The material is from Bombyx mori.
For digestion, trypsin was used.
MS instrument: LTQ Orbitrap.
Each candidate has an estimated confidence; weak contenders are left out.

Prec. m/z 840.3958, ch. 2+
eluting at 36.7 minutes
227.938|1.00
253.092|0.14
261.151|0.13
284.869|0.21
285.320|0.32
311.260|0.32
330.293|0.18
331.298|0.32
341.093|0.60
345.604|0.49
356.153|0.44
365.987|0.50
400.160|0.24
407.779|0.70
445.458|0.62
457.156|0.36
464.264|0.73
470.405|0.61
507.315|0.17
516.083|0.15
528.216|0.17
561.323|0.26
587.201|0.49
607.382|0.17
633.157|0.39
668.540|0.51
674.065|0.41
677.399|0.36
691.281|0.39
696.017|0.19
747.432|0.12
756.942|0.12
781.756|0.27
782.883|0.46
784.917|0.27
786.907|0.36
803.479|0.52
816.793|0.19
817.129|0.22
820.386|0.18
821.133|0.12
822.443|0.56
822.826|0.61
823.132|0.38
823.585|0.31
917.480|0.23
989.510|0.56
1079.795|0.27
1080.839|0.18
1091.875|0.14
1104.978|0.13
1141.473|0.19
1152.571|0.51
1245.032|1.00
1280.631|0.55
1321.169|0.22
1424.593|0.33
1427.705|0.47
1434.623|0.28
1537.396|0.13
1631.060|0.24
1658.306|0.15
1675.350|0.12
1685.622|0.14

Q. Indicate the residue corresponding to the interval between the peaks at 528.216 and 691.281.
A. Taking the difference yields 163.065, in agreement with tyrosine (Y), residue mass 163.063.

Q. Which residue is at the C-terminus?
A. Lysine, written K.

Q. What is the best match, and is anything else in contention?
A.
- DHFGAYGEIESIN[+0.9840]VK - 85%
- other - 15%

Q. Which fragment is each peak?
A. y5 561.323, y9 989.510, y10 +Y 1152.571, y12 +GA 1280.631, y13 +F 1427.705, y14++ +H 782.883, b2 +DH 253.092, b3 +F 400.160, b5 +GA 528.216, b6 +Y 691.281, b13 1434.623

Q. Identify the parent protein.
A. RRM domain-containing protein (692750, A0A8R2C640), residues 61 to 75.